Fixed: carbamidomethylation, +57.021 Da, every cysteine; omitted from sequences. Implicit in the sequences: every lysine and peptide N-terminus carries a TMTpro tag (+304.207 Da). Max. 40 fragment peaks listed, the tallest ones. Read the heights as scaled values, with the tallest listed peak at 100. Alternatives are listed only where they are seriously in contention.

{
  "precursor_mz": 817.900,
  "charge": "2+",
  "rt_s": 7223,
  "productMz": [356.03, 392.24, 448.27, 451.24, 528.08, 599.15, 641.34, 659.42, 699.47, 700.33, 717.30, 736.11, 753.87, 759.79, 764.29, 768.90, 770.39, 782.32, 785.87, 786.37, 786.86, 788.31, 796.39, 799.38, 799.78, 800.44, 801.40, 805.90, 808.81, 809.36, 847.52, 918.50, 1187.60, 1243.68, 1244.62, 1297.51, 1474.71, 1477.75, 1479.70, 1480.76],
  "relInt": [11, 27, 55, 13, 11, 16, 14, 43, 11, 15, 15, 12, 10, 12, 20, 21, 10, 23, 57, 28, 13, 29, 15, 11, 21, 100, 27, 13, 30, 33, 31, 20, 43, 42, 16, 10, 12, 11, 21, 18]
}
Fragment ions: 392.24 b1, 448.27 y4, 700.33 y7-NH3 or b5-H2O, 717.30 y7, 770.39 y8-H2O, 788.31 y8, 809.36 parent-H2O(2+), 847.52 b6, 918.50 b7, 1187.60 b10, 1243.68 y13, 1244.62 y13 isotope
Matches:
* SPASAEAPGDSGER - very likely
Molecular formula: C60[13C]7H108N18[15N]2O27
Calculated mass: 1633.7868 Da
Share of listed intensity explained: 36%
Backbone bonds with an ion: 4 of 13
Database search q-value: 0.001
From protein: Zinc finger protein 511 (ZNF511, Q8NB15)
Neutral mass: 1633.785 Da
Order taken from the database: P2-E6, P8-D10, S11-R14

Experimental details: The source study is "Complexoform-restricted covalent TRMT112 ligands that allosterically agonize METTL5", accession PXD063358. Sample origin: Homo sapiens. Experimental condition: strain: Ramos; material: cells; extract: streptavidin enrichment of probe-labelled proteins (protein-directed ABPP); method: TMT multiplex, MS3, Orbitrap; multiplexed conditions: DMSO or competitors FWG-1A, FWG-1B, FWG-2A, FWG-2B (50 µM, 3 h) followed by alkyne probes FWG-3A, FWG-3B, FWG-4A, FWG-4B (10 µM, 1 h); fraction: 02. The enzyme used for digestion was trypsin. MS/MS fragmentation: CID. Fragment m/z values are accurate only to about 0.5.